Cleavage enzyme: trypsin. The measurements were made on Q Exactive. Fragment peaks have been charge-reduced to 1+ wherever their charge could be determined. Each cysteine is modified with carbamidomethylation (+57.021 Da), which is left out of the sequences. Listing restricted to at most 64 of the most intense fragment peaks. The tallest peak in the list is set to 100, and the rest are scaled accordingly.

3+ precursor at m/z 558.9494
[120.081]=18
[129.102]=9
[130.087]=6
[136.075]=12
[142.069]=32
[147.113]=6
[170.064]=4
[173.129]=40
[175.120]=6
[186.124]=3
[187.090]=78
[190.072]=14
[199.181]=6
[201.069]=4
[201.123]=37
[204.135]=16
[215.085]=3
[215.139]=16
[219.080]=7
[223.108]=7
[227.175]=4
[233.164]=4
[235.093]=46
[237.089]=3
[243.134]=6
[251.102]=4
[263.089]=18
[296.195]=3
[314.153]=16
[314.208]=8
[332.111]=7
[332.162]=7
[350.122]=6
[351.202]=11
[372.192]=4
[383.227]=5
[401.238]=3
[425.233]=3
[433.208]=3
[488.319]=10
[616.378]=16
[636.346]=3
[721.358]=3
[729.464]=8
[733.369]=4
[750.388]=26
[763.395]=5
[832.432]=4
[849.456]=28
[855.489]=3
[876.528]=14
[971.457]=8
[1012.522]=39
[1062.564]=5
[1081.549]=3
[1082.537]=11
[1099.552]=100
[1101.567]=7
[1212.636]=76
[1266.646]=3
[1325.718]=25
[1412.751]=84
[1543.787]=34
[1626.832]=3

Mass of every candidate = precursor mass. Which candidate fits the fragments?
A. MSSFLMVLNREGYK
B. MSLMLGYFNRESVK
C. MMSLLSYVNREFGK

Option: C; peptide: MMSLLSYVNREFGK. For the b and y ions, the match counts are 3 for A, 6 for B and 15 for C.

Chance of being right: 0.99
Fragment matches: 147.113 y(1) | 204.135 y(2) | 351.202 y(3) | 636.346 y(5) | 750.388 y(6) | 849.456 y(7) | 425.233 y(7)++ | 1012.522 y(8) | 1099.552 y(9) | 1212.636 y(10) | 1325.718 y(11) | 1412.751 y(12) | 1543.787 y(13) | 263.089 b(2) | 350.122 b(3) | 129.102 y(1)-H2O | 130.087 y(1)-NH3 | 186.124 y(2)-H2O | 733.369 y(6)-NH3 | 832.432 y(7)-NH3 | 1081.549 y(9)-H2O | 763.395 y(13)-H2O++ | 332.111 b(3)-H2O | 235.093 a(2) | 173.129 int. SL-CO | 199.181 int. LL-CO | 201.069 int. MS-H2O | 201.123 int. SL | 219.080 int. MS | 223.108 int. SY-CO | 227.175 int. LL | 251.102 int. SY | 296.195 int. SLL-H2O | 314.153 int. MSL-H2O | 314.208 int. SLL | 332.162 int. MSL | 401.238 int. SLLS | 120.081 imm(F) | 136.075 imm(Y)